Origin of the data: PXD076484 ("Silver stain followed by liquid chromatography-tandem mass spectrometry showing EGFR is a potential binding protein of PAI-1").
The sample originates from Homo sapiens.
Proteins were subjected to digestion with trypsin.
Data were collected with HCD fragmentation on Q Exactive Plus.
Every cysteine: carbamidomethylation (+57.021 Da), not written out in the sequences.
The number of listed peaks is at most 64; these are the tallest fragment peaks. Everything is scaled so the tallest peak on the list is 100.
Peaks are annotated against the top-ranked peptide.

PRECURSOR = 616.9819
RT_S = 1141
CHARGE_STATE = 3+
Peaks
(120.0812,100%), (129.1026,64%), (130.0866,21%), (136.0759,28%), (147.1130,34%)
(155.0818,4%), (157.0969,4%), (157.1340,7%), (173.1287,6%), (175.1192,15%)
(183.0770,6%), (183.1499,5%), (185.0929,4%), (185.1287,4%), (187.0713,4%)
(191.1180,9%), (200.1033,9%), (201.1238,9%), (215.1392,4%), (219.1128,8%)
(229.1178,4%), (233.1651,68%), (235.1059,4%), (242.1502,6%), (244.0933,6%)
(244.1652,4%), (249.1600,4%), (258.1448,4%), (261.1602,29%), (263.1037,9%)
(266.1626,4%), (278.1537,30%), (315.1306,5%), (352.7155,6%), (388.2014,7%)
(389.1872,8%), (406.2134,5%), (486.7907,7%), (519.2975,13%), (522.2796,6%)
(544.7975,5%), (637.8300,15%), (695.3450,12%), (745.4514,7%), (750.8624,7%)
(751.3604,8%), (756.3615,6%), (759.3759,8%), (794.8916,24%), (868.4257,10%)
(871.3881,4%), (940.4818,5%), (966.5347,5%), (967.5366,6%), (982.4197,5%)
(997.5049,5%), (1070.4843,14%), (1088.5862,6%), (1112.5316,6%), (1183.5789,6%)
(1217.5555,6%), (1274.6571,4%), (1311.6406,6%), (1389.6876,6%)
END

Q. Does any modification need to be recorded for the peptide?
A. No, none.

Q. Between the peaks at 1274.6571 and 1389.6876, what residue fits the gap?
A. It works out to 115.0305, which fits aspartate (D) (residue mass 115.0269).

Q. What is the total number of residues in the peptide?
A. A total of 16 residues.

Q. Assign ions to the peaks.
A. 147.1130 -> y1+ +K, 278.1537 -> y2+ +M, 406.2134 -> y3+ +Q, 519.2975 -> y4+ +I, 1088.5862 -> y9+, 544.7975 -> y9++, 1274.6571 -> y11+ +GE, 637.8300 -> y11++, 1389.6876 -> y12+ +D, 695.3450 -> y12++, 759.3759 -> y13++ +Q, 794.8916 -> y14++ +A, 868.4257 -> y15++ +F, 261.1602 -> b2+ +IF, 129.1026 -> y1-H2O+, 130.0866 -> y1-NH3+, 388.2014 -> y3-H2O+, 389.1872 -> y3-NH3+, 750.8624 -> y13-NH3++, 233.1651 -> a2+, 187.0713 -> int(GE), 191.1180 -> int(FA-CO), 200.1033 -> int(AQ), 201.1238 -> int(ID-CO), 219.1128 -> int(FA), 229.1178 -> int(ID), 242.1502 -> int(IQ), 244.0933 -> int(QD), 315.1306 -> int(AQD), 120.0812 -> Imm-F, 751.3604 -> y13-NH3++ 13C

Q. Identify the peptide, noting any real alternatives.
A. IFAQDGEGQRIDIQMK (prob. 99%)

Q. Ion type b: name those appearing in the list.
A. b2.